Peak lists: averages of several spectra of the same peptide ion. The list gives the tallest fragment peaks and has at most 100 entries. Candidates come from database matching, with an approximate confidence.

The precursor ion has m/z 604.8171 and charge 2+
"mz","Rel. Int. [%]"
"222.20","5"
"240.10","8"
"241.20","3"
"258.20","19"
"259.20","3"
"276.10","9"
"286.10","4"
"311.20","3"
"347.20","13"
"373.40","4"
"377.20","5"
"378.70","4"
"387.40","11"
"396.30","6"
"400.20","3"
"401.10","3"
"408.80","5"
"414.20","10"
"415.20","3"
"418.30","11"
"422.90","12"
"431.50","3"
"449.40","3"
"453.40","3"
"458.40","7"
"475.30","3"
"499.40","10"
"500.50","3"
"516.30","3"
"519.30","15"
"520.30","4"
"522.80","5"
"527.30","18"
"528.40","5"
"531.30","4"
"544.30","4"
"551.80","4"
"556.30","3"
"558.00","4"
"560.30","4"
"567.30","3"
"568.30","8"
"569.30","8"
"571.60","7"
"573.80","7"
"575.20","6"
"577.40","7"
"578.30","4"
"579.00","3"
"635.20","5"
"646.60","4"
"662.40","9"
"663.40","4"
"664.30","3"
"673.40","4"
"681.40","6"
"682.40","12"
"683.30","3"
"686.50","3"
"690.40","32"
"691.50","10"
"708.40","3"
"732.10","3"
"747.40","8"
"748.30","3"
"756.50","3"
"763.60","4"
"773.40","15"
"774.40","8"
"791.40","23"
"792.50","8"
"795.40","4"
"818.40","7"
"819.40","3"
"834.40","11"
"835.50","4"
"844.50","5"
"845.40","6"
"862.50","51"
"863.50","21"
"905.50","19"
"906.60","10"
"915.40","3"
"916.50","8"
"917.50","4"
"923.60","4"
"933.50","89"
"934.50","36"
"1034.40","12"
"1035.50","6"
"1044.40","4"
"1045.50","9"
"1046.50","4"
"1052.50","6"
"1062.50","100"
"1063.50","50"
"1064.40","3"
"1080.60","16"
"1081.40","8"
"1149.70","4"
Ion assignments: y(2)+ 276.10, y(3)+ 347.20, y(4)+ 418.30, y(5)+ 519.30, y(6)+ 682.40, y(7)+ 795.40, y(8)+ 923.60, y(9)+ 1052.50, b(2)+ 286.10, b(3)+ 414.20, b(4)+ 527.30, b(5)+ 690.40, b(6)+ 791.40, b(7)+ 862.50, b(8)+ 933.50, b(9)+ 1062.50, y(4)-H2O+ 400.20, b(5)-NH3+ 673.40, b(6)-H2O+ 773.40, b(7)-H2O+ 844.50, b(7)-NH3+ 845.40, b(8)-H2O+ 915.40, b(8)-NH3+ 916.50, b(9)-NH3+ 1045.50, a(4)+ 499.40, a(5)+ 662.40, a(2)+ or y(2)-H2O+ 258.20, y(8)-H2O+ or a(8)+ 905.50, b(3)+ isotope 415.20, y(5)+ isotope 520.30, b(4)+ isotope 528.40, y(6)+ isotope 683.30, b(5)+ isotope 691.50, b(6)+ isotope 792.50, b(7)+ isotope 863.50, b(8)-NH3+ isotope 917.50, b(8)+ isotope 934.50, b(9)-NH3+ isotope 1046.50, b(9)+ isotope 1063.50
Shortlist: {"REQLYTAAEK": "50%", "REQIYTAAEK": "50%"}
The sequence fits with Ile and with Leu.

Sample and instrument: Species: Schizosaccharomyces pombe. Fragmentation mode: CID. Fragments were measured at unit resolution, so match them within 0.5 m/z.